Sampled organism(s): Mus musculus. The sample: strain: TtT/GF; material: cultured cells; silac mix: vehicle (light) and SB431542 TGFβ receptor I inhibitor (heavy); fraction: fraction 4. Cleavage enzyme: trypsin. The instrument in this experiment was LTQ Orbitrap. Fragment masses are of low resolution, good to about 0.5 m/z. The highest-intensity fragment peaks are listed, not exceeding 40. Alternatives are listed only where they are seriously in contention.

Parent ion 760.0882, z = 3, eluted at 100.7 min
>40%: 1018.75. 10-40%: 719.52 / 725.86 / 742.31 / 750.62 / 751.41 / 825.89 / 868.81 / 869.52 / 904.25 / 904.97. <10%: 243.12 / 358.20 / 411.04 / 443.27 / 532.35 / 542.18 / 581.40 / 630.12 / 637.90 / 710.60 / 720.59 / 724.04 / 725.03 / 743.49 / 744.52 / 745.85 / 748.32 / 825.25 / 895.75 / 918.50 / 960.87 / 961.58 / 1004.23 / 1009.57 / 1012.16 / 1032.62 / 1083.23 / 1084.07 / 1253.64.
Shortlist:
  LEDLASLVYLNESSVLHTLR[Label:13C(6)] (0.99)
Elemental formula: C95[13C]6H166N26O33 | Matched intensity: 60% | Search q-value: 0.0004 | Source protein: Unconventional myosin-XVIIIa (Myo18a, Q9JMH9)
Peak identities:
  532.35 y_4
  918.50 y_8
  581.40 y_10++
  637.90 y_11++
  719.52 y_12++
  825.89 y_14++
  868.81 y_15++
  904.25 y_16++
  960.87 y_17++
  1018.75 y_18++
  1083.23 y_19++
  243.12 b_2
  358.20 b_3
  542.18 b_5
  742.31 b_7
  710.60 y_12-H2O++
  1009.57 y_18-H2O++
  443.27 a_4
  743.49 b_7 13C